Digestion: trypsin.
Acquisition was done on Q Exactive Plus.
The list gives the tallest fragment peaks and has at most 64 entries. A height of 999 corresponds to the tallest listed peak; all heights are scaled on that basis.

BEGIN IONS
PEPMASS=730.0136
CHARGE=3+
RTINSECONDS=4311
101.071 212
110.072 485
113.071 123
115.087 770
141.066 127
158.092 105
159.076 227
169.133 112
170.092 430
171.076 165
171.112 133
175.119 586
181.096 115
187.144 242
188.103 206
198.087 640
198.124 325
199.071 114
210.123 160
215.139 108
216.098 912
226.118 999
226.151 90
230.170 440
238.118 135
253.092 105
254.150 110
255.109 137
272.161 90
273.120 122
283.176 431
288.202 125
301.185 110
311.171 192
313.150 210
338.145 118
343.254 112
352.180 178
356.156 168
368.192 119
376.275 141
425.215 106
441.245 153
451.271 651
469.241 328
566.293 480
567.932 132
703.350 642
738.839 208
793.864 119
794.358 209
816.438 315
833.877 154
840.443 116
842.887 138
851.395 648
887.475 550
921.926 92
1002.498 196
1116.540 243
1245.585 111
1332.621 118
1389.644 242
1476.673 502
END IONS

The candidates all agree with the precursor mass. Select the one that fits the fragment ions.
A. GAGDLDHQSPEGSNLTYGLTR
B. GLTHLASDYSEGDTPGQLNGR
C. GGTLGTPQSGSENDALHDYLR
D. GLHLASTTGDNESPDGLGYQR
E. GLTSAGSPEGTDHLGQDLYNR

C fits best.

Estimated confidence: 0.99
Peak identities: 226.118 is int(PQ), 216.098 is b3, 451.271 is y3, 851.395 is y15²⁺, 703.350 is y5, 198.087 is b3-H2O, 175.119 is y1, 887.475 is y7, 1476.673 is y13, 110.072 is imm(H), 566.293 is y4, 469.241 is b6-H2O, 198.124 is int(PQ-CO), 816.438 is y6, 1116.540 is y9, 187.144 is int(TL-CO), 1389.644 is y12, 159.076 is int(GT), 101.071 is imm(Q), 313.150 is int(PQS), 794.358 is y14-NH3²⁺, 738.839 is y13²⁺, 188.103 is a3, 1002.498 is y8, 311.171 is b4-H2O, 352.180 is y5²⁺, 842.887 is y15-NH3²⁺, 255.109 is int(QSG-H2O), 171.112 is int(LG), 141.066 is int(GT-H2O), 288.202 is y2, 273.120 is int(QSG), 793.864 is y14-H2O²⁺, 368.192 is b5-H2O, 1332.621 is y11, 1245.585 is y10, 254.150 is int(GTL-H2O), 215.139 is int(TL), 158.092 is y1-NH3, 253.092 is int(HD), 921.926 is y17-NH3²⁺, 272.161 is int(GTL)